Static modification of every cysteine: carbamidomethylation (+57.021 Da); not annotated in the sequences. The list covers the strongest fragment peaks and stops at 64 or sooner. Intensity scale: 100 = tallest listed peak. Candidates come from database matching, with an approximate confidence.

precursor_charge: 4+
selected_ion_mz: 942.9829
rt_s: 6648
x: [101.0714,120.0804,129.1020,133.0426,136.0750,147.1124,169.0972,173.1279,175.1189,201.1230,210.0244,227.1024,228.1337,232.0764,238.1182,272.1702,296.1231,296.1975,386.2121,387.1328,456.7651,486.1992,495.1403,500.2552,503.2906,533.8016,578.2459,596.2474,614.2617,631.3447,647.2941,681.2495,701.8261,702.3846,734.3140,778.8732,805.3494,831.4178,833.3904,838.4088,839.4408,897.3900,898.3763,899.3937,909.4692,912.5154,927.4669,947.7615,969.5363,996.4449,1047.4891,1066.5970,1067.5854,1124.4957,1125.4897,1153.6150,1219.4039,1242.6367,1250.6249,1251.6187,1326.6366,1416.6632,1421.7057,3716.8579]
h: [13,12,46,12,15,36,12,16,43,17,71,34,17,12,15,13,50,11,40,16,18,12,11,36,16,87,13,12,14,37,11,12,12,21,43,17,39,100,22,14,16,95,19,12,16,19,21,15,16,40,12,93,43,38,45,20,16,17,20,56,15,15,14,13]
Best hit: VTLEGPSATAPASSPGLAKPQM(ox)PPGPCSPGPLAQLQSR
How sure: 90%
Modified residues: oxidation on M22 | Chemical formula: C162H266N46O53S2 | Intensity explained: 40% | Protein: Coiled-coil and C2 domain-containing protein 1A (CC2D1A, Q6P1N0) | Taxon: Homo sapiens | Observed mass: 3767.902 Da | Order taken from the database: V1-T2, L3-A10, P11-S14, P15-M22, P23-C27, P31-L32, L35-S37
Interpreted peaks:
| m/z | ion |
|---|---|
| 175.1189 | y1+ |
| 503.2906 | y4+ |
| 631.3447 | y5+ |
| 702.3846 | y6+ |
| 912.5154 | y8+ |
| 456.7651 | y8++ |
| 969.5363 | y9+ |
| 1066.5970 | y10+ |
| 533.8016 | y10++ |
| 1153.6150 | y11+ |
| 831.4178 | y16++ |
| 1250.6249 | y24++ |
| 1421.7057 | y28++ |
| 201.1230 | b2+ |
| 927.4669 | b10+ |
| 296.1975 | b3-H2O+ |
| 838.4088 | b9-H2O+ |
| 909.4692 | b10-H2O+ |
| 1251.6187 | b14-H2O+ |
| 173.1279 | a2+ |
| 596.2474 | int PPGPCS |
| 101.0714 | Q immonium |
| 133.0426 | C(cam) immonium |

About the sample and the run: The material is from Homo sapiens. Recorded for this sample: strain: primary erythroid progenitor (CFU-E) cells; material: whole cell lysate; clinical group: healthy donor; treatment: unstimulated, growth factor deprived; method: label-free LC-MS/MS, Q Exactive. Cleavage enzyme: trypsin. Fragmentation: HCD.